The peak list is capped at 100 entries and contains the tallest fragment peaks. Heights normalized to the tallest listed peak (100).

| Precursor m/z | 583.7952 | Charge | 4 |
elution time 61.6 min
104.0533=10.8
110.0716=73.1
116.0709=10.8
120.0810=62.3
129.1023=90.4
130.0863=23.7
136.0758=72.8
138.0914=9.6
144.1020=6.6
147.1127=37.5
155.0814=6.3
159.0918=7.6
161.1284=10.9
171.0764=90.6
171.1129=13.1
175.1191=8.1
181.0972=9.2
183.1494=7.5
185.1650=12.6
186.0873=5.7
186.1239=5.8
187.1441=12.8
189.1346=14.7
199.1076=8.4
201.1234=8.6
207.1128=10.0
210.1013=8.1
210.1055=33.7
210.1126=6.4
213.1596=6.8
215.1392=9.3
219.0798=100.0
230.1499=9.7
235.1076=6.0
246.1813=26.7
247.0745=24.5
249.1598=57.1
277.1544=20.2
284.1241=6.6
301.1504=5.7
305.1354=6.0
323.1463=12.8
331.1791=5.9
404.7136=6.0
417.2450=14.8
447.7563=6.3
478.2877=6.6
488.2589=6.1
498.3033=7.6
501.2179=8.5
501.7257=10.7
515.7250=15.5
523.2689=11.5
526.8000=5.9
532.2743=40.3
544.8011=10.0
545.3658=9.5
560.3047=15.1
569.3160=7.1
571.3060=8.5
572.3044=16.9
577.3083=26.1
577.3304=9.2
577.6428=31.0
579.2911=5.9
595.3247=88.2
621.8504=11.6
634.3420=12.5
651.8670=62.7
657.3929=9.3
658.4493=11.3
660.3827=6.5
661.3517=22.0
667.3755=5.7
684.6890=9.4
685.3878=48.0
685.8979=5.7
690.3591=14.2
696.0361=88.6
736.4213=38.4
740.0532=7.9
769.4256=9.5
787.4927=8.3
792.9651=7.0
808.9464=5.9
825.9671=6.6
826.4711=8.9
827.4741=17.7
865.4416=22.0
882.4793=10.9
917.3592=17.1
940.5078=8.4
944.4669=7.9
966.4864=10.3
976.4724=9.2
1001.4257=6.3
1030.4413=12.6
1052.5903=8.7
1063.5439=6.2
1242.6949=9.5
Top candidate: DMGQHFSNLITIDRDETIVK - confident
Modifications: none
Elemental formula: C100H162N28O34S
Calculated monoisotopic mass: 2331.1529 Da
Intensity explained: 42%
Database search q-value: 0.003
Protein's organism: Bacillus subtilis
Neutral mass: 2331.152 Da
Order not fixed by the main ion series: D1-M2, G3-Q4, S7-N8, D13-I18
Identified fragments: 104.0533 = immonium M, 110.0716 = immonium H, 120.0810 = immonium F, 129.1023 = y1-H2O, 130.0863 = y1-NH3, 147.1127 = y1, 219.0798 = a2, 246.1813 = y2, 247.0745 = b2, 323.1463 = int GQH, 488.2589 = y8²⁺, 515.7250 = b9²⁺, 544.8011 = y9²⁺, 579.2911 = prec-H2O⁴⁺, 595.3247 = y10²⁺, 634.3420 = y16³⁺, 651.8670 = y11²⁺, 696.0361 = y18³⁺, 808.9464 = y14²⁺, 882.4793 = y15²⁺, 917.3592 = b8, 1030.4413 = b9

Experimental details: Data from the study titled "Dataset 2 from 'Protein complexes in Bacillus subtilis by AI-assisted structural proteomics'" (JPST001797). The sample derives from Bacillus subtilis subsp. subtilis str. 168. Whole-cell crosslinking mass spectrometry maps protein-protein interactions in Bacillus subtilis. Cells were crosslinked in suspension with the cleavable crosslinker DSSO, lysed, and this dataset covers the cell debris (insoluble) proteome, digested, enriched and fractionated by strong cation exchange and peptide size exclusion chromatography. Interactions were used to validate AlphaFold-Multimer structural models. Conditions of this sample: strain: 168; material: cell debris (insoluble fraction); treatment: in-cell crosslinking with DSSO; fraction: SCX 8. Proteins were proteolysed with trypsin. The mass spectrometer was Q Exactive HF.